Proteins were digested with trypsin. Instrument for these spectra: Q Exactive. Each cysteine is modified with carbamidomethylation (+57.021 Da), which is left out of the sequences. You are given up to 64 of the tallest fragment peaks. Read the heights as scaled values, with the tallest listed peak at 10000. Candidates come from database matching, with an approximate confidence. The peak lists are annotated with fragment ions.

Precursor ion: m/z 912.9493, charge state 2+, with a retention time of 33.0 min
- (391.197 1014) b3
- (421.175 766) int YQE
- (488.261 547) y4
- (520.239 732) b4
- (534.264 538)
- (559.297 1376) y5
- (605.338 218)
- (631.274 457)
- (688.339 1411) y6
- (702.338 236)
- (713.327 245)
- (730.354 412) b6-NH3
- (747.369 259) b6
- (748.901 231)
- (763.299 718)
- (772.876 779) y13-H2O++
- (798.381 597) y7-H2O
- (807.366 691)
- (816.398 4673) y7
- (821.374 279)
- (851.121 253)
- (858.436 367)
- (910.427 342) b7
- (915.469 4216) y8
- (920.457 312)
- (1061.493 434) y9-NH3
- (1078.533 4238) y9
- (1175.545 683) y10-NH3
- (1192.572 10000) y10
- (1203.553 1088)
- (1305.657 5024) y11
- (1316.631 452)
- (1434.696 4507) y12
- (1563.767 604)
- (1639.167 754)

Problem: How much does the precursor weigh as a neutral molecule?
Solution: Take the m/z, subtract 1.00728, multiply what remains by 2, and you get 1823.884 Da.

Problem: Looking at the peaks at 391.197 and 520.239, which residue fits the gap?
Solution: The interval measures 129.042 and matches glutamate (E), residue mass 129.043.

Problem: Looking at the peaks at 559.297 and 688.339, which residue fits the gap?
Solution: Here the gap is 129.042, a match for glutamate (E) with its residue mass of 129.043.

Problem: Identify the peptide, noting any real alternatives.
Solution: VYQELNYVQEAQNAR (near certain, 99%)

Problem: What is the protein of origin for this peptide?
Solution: Protein ACTIVITY OF BC1 COMPLEX KINASE 3, chloroplastic (ABC1K3, Q9MA15), residues 291 to 305 (not unique: other genes encoding it, 1).

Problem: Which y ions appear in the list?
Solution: y4, y5, y6, y7, y8, y9, y10, y11 and y12.

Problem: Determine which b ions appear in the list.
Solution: b3, b4, b6 and b7.